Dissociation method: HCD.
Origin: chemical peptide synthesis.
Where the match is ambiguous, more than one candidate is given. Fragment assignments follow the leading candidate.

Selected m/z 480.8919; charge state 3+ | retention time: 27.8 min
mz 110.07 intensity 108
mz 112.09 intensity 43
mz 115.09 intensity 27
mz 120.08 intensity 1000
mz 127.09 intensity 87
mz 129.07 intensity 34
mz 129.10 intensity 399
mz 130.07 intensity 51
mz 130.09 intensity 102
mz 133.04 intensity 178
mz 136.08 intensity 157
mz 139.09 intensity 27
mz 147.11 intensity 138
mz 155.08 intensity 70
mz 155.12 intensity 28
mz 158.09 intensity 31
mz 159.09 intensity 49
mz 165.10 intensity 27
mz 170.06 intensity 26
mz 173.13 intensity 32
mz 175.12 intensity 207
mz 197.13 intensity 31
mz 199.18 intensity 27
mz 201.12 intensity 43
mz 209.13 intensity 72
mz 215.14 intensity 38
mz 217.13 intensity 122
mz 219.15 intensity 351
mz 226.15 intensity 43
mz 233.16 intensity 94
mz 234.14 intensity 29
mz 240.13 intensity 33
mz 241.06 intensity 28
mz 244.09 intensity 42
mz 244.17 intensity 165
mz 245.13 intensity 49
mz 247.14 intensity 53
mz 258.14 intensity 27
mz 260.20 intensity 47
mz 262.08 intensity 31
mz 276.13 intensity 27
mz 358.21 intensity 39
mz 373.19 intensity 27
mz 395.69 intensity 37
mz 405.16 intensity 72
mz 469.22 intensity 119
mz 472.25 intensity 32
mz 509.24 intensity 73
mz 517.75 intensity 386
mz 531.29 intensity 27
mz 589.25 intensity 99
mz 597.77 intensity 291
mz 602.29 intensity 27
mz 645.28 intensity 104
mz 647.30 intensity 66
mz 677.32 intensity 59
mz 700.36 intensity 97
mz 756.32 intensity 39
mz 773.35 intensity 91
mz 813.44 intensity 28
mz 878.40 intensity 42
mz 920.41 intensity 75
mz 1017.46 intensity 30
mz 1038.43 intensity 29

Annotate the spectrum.
| m/z | ion |
|---|---|
| 175.12 | y1+ |
| 395.69 | y6++ |
| 469.22 | y7++ |
| 517.75 | y8++ |
| 597.77 | y9++ |
| 647.30 | y10++ |
| 247.14 | b2+ |
| 158.09 | y1-NH3+ |
| 645.28 | y5-NH3+ |
| 773.35 | y6-NH3+ |
| 920.41 | y7-NH3+ |
| 509.24 | y8-NH3++ |
| 589.25 | y9-NH3++ |
| 219.15 | a2+ |
| 217.13 | int PF-CO |
| 245.13 | int PF |
| 276.13 | int FQ |
| 373.19 | int PFQ |
| 405.16 | int C(cam)PF |
| 112.09 | immonium R-NH3 |
| 120.08 | immonium F |
| 133.04 | immonium C(cam) |

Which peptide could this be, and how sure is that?
FVC(cam)PFQGC(cam)NRR
Confidence in the match: firm

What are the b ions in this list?
b2.

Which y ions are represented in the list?
y1, y6, y7, y8, y9 and y10.

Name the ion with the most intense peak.
mz=120.08; ion=immonium F; description=the immonium ion of phenylalanine